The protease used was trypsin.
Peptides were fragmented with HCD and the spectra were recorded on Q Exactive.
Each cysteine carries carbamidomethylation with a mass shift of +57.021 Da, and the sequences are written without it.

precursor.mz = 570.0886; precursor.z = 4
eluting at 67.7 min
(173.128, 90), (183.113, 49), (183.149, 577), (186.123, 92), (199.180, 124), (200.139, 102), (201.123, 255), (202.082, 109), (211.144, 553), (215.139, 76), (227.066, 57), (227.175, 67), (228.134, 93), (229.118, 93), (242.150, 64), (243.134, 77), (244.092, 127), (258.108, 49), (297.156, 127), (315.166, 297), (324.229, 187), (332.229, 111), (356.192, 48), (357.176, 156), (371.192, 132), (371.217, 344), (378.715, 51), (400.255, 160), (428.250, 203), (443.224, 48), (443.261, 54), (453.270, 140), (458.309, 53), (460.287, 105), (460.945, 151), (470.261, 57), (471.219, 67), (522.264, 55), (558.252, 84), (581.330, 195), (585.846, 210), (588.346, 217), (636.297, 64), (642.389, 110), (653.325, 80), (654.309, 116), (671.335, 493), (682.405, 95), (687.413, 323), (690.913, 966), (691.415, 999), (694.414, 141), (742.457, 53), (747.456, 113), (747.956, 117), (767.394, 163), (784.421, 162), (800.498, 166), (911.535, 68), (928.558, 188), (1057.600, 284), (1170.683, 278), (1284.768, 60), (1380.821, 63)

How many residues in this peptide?
Its length is 20 residues.

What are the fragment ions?
y3 +GKK = 332.229, y4 +Q = 460.287, y5 +Q = 588.346, y6 +V = 687.413, y7 +I = 800.498, y8 +Q = 928.558, y9 +E = 1057.600, y10 +L = 1170.683, y10 2+ = 585.846, y11 2+ +L = 642.389, y12 +P = 1380.821, y12 2+ = 690.913, y12 3+ = 460.945, y13 2+ +L = 747.456, b2 +IS = 201.123, b3 +N = 315.166, b4 +I = 428.250, b6 +QD = 671.335, b7 +I = 784.421, y4-NH3 = 443.261, y8-NH3 = 911.535, y12-NH3 2+ = 682.405, b2-H2O = 183.113, b3-H2O = 297.156, b6-H2O = 653.325, b6-NH3 = 654.309, b7-NH3 = 767.394, a2 = 173.128, a4 = 400.255, int LP-CO = 183.149, int GK = 186.123, int IL-CO = 199.180, int NI-CO = 200.139, int SN = 202.082, int LP = 211.144, int LE-CO = 215.139, int IL = 227.175, int NI = 228.134, int DI = 229.118, int IQ = 242.150, int LE = 243.134, int QD = 244.092, int EQ = 258.108, int ILP = 324.229, int NIQ = 356.192, int IQD = 357.176, int LEQ = 371.192, int SNIQ = 443.224, int PLLE = 453.270, int IQDI = 470.261, int NIQD = 471.219, int PLLEQ = 581.330, int PLLEQI = 694.414, y12 2+ isotope = 691.415, y13 2+ isotope = 747.956

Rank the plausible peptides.
1. ISNIQDILPLLEQIVQQGKK - near certain, 99%